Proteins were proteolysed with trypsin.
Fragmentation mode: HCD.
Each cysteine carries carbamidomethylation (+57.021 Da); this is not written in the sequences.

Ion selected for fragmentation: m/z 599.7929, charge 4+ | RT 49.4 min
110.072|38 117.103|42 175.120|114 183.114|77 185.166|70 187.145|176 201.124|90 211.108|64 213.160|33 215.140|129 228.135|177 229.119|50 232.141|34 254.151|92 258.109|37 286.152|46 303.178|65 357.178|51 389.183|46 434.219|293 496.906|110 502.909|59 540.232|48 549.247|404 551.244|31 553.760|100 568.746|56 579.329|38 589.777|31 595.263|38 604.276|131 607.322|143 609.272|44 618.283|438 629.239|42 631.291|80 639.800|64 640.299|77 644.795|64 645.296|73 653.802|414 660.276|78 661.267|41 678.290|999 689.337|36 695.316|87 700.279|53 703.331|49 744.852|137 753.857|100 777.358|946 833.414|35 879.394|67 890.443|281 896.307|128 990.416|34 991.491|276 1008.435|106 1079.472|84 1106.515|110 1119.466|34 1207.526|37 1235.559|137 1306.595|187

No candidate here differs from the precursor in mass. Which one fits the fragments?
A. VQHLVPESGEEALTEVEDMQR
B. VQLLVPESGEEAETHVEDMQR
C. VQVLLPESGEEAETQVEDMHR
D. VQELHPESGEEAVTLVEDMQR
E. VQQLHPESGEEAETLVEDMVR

D = VQELHPESGEEAVTLVEDMQR.

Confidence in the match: 99%
Assigned peaks:
- 175.12: y1
- 303.18: y2
- 434.22: y3
- 549.25: y4
- 678.29: y5
- 777.36: y6
- 389.18: y6++
- 890.44: y7
- 991.49: y8
- 228.14: b2
- 357.18: b3
- 607.32: b5
- 833.41: b7
- 1106.52: b10
- 553.76: b10++
- 1235.56: b11
- 618.28: b11++
- 1306.60: b12
- 653.80: b12++
- 703.33: b13++
- 753.86: b14++
- 286.15: y2-NH3
- 660.28: y5-H2O
- 661.27: y5-NH3
- 211.11: b2-NH3
- 609.27: b11-H2O++
- 644.80: b12-H2O++
- 744.85: b14-H2O++
- 579.33: a5
- 183.11: int VT-H2O
- 185.17: int LV-CO
- 187.15: int TL-CO
- 201.12: int VT
- 213.16: int LV
- 215.14: int TL
- 229.12: int VE
- 258.11: int QE
- 110.07: imm. H
- 645.30: b12-H2O++ isotope